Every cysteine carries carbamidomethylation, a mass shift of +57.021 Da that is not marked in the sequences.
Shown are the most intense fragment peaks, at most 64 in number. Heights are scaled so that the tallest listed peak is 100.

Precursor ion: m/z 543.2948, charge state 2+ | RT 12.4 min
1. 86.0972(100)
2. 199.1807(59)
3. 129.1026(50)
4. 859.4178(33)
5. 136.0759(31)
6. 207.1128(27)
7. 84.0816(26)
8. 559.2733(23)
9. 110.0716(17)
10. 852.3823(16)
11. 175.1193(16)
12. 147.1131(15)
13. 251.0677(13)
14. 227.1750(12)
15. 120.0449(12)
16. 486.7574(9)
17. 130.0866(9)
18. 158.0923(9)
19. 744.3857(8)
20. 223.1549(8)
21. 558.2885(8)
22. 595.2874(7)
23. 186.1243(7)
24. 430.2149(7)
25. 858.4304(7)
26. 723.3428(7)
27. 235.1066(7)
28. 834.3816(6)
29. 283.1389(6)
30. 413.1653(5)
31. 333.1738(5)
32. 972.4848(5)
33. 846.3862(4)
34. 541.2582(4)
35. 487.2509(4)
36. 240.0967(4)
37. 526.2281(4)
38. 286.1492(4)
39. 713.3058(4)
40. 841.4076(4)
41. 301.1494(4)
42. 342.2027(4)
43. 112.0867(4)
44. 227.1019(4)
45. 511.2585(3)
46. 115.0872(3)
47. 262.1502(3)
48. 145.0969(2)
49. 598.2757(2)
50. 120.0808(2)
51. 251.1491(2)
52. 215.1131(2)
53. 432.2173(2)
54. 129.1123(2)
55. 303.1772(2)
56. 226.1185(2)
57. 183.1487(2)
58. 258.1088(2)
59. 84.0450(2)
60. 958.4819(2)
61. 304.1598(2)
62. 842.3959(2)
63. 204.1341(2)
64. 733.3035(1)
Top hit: LLDGKPEAN[+0.9840]K (prob. 98%)
Modifications: deamidation on N9
Chemical formula: C47H80N12O17
Calculated mass: 1084.5764 Da
Intensity explained: 60%
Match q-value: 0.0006
Organism: Myxococcus xanthus
Neutral mass: 1084.575 Da
Order not fixed by the main ion series: G4-K5, P6-E7, A8-N9
Annotated peaks:
84.0450  imm E-H2O
84.0816  imm K-NH3
86.0972  imm L/I
129.1026  y1-H2O+
130.0866  y1-NH3+
147.1131  y1+
186.1243  int. GK
199.1807  a2+
227.1019  int. PE
227.1750  b2+
301.1494  int. DGK
333.1738  y3+
342.2027  b3+
413.1653  int. PEAN[+0.9840]
430.2149  y8++
486.7574  y9++
541.2582  y5-H2O+
559.2733  y5+
744.3857  y7+
841.4076  y8-H2O+
842.3959  y8-NH3+
859.4178  y8+
972.4848  y9+

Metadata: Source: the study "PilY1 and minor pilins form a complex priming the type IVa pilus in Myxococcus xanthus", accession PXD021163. Species of origin: Myxococcus xanthus DK 1622. Sample conditions: strain: DK1622 derivative. The protease here was trypsin. The data come from Q Exactive.